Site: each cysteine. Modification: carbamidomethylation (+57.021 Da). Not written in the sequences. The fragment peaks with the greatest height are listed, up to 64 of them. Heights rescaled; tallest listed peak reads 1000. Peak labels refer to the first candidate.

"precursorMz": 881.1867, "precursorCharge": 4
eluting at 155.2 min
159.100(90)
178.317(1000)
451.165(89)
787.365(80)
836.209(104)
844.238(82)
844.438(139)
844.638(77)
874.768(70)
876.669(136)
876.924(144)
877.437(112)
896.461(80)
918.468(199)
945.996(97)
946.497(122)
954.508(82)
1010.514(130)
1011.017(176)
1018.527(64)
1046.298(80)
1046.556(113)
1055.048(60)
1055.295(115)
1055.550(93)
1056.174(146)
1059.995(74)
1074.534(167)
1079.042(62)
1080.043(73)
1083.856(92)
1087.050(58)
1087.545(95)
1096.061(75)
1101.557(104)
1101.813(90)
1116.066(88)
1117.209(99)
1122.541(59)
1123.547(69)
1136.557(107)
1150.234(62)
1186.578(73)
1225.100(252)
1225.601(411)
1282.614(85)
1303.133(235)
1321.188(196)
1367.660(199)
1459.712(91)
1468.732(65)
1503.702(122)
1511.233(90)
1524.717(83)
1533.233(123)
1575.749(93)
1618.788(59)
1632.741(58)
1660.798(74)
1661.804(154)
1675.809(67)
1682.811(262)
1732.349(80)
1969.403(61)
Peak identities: y17(2+) 1018.527; y18(2+) 1087.050; y28(3+) 1122.541; z1 159.100; z9 1074.534; z15(2+) 896.461; z16(2+) 945.996; z17(2+) 1010.514; z18(2+) 1079.042; z22(2+) 1303.133; z25(2+) 1524.717; z28(3+) 1117.209; z29(3+) 1150.234; c8 918.468; c13 1503.702; c14 1632.741; c21(2+) 1225.100; c22(2+) 1282.614; c24(2+) 1367.660; c26(2+) 1511.233; c29(2+) 1682.811; y7-18 844.438; precursor-18(4+) 876.669; precursor-17(4+) 876.924; z16(2+) iso1 946.497; z17(2+) iso1 1011.017; y18(2+) iso1 1087.545; c21(2+) iso1 1225.601
Proposed sequence: GVTVTWQEYPMGHEVLPQEIHDIGTWLTER (prob. 90%)
PTMs: none
Molecular formula: C159H237N41O48S
Theoretical neutral mass: 3520.7085 Da
Precursor mass error: +2.6 ppm
Bonds covered: 13 of 29
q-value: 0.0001

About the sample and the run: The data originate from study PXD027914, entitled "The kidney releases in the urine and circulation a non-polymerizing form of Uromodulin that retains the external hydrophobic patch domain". Recorded for this sample: organism: Homo sapiens; method: Orbitrap Fusion Lumos, trypsin digest, EThcD. The protein sample was treated with trypsin for digestion. Fragmentation = EThcD.